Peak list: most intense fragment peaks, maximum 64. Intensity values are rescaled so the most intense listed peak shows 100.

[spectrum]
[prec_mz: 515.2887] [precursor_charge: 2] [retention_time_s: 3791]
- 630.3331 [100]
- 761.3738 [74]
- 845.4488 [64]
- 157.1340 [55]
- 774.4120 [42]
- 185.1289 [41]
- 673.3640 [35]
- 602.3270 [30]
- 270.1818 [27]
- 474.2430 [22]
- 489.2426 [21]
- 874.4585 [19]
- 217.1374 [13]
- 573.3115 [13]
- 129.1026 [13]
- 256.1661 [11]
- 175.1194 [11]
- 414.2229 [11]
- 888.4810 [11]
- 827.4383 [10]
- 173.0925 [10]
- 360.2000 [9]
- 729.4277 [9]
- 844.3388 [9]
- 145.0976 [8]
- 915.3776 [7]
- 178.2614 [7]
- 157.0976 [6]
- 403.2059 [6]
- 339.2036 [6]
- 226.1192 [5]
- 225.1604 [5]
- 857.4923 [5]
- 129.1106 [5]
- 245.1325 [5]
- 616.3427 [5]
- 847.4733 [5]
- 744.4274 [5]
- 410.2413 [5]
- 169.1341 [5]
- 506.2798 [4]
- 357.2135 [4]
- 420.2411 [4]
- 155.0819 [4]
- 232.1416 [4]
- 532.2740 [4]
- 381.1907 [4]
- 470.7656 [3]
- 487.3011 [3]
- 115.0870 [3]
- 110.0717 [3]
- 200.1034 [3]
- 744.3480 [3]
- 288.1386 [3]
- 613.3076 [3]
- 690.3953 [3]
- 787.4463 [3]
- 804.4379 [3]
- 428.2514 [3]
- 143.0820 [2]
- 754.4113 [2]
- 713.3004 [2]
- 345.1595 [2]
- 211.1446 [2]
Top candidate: ALATALEQGR
Conf.: 99%
Alternatives: none in contention
Error: +1.3 ppm
Bonds covered: 8 of 9
Neutral mass: 1028.563 Da
Annotated peaks: 145.0976 int. AT-CO | 155.0819 int. AT-H2O | 157.1340 a2 | 173.0925 int. AT | 175.1194 y1 | 185.1289 b2 | 232.1416 y2 | 256.1661 b3 | 339.2036 b4-H2O | 357.2135 b4 | 360.2000 y3 | 410.2413 b5-H2O | 414.2229 y8-H2O^2+ | 428.2514 b5 | 470.7656 y9-H2O^2+ | 489.2426 y4 | 506.2798 precursor-H2O^2+ | 602.3270 y5 | 673.3640 y6 | 774.4120 y7 | 827.4383 y8-H2O | 845.4488 y8
Likely interfering peptide: GVIMGVANNR [z=2] - 157.0976 b2 | 270.1818 b3 | 403.2059 y3 | 474.2430 y4 | 573.3115 y5 | 630.3331 y6 | 761.3738 y7 | 874.4585 y8

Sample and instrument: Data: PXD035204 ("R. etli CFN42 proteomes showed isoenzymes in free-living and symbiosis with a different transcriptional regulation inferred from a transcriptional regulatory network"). Source species: Rhizobium etli CFN 42. The enzyme used for digestion was trypsin. How were the spectra acquired? On LTQ, using HCD.